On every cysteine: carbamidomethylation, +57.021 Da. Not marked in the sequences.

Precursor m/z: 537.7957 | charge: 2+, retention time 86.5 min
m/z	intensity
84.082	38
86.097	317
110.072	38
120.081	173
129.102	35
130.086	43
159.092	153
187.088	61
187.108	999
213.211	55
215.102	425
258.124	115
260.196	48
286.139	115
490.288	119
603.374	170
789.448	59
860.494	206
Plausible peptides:
* DVAWLTELK (confidence 99%)
Modifications: none
Elemental formula: C50H79N11O15
Calculated mass: 1073.5757 Da
Mass error: +1.1 ppm
Share of listed intensity explained: 88%
Bond coverage: 5 of 8
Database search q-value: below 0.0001
Stretches of unproven order: D1-V2, T6-E7, L8-K9
Peak labels: imm. L/I = 86.097, y1-H2O = 129.102, y1-NH3 = 130.086, imm. W = 159.092, a2 = 187.108, b2 = 215.102, AW internal = 258.124, y2 = 260.196, b3 = 286.139, y4 = 490.288, y5 = 603.374, y6 = 789.448, y7 = 860.494

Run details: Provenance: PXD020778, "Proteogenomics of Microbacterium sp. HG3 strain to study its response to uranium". This one is from Microbacterium sp. The sample: strain: HG3. Proteins were cut into peptides with trypsin. MS/MS acquired on Q Exactive HF.